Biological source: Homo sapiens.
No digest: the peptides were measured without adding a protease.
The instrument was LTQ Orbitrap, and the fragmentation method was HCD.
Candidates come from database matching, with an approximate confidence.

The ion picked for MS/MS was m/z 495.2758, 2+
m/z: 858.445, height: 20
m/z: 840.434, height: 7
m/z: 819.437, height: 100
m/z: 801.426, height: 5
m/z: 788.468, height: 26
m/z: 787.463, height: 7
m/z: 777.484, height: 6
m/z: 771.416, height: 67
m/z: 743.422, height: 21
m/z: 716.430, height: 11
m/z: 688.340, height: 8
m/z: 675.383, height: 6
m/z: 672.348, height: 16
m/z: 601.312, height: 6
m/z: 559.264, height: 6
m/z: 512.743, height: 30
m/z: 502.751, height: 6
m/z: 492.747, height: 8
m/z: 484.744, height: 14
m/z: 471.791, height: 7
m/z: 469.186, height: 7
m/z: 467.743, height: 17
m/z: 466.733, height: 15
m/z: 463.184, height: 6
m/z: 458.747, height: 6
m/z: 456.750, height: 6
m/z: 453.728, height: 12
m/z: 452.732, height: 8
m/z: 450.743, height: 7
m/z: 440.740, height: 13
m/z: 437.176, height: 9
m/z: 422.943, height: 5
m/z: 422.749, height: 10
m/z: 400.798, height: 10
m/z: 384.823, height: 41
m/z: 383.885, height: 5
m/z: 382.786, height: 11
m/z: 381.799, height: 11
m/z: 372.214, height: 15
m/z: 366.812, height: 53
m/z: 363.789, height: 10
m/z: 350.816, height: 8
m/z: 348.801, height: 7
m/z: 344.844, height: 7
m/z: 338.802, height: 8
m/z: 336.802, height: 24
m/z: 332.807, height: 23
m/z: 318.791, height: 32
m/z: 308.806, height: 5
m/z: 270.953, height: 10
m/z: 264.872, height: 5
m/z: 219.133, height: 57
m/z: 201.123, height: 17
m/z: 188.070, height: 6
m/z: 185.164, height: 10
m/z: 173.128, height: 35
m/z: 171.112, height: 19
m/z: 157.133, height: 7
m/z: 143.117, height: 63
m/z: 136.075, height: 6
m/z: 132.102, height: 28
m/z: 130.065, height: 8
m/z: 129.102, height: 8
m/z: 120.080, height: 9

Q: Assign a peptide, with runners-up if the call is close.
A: GLCERLVSL [confident, 99%]

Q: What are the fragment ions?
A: 132.102 (y1) | 219.133 (y2) | 716.430 (y6) | 819.437 (y7) | 171.112 (b2) | 559.264 (b5) | 672.348 (b6) | 771.416 (b7) | 858.445 (b8) | 201.123 (y2-H2O) | 801.426 (y7-H2O) | 840.434 (b8-H2O) | 143.117 (a2) | 743.422 (a7)

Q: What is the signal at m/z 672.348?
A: That peak, m/z 672.348, is b6: the first 6 residues (GLCERL), charge 1+.